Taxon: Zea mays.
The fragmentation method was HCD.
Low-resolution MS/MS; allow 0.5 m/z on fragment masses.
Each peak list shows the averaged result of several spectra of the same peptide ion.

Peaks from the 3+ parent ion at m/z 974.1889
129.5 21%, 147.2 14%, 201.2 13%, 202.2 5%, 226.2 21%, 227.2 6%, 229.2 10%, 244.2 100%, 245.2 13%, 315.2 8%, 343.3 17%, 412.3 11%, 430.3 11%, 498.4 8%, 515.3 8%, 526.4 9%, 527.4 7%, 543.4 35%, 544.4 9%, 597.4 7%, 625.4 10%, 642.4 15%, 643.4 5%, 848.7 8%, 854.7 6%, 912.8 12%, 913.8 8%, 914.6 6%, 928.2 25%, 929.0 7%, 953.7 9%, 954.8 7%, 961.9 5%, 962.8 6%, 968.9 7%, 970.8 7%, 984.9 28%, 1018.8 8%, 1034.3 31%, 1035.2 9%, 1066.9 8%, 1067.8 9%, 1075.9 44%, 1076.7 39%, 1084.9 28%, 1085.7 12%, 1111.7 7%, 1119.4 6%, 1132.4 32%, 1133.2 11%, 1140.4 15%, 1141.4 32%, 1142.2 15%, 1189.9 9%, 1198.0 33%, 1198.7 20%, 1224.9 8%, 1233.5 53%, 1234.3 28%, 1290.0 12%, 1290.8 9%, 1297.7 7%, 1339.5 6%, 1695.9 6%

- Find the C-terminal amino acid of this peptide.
  Lysine, written K.

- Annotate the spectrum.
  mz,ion
147.2,y1
201.2,a2
226.2,y2-H2O
229.2,b2
244.2,y2
343.3,y3
412.3,b4-H2O
430.3,b4
515.3,a5
526.4,b5-NH3
543.4,b5
544.4,b5 13C
625.4,b6-NH3
642.4,b6
643.4,b6 13C
854.7,y8
928.2,b16^2+
953.7,y9
984.9,b17^2+
1018.8,y18-H2O^2+
1034.3,b18^2+
1066.9,y10
1075.9,y19^2+
1084.9,b19^2+
1111.7,b10
1132.4,b20-H2O^2+
1140.4,y20^2+
1141.4,b20^2+
1189.9,y21^2+
1198.0,b21^2+
1233.5,b22^2+
1290.0,b23^2+
1339.5,b24^2+

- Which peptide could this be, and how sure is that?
  DLSNLVKPEDMVC[Carbamidomethyl]SEHLVTLLAIVPK
Match probability: 0.99
Also possible: none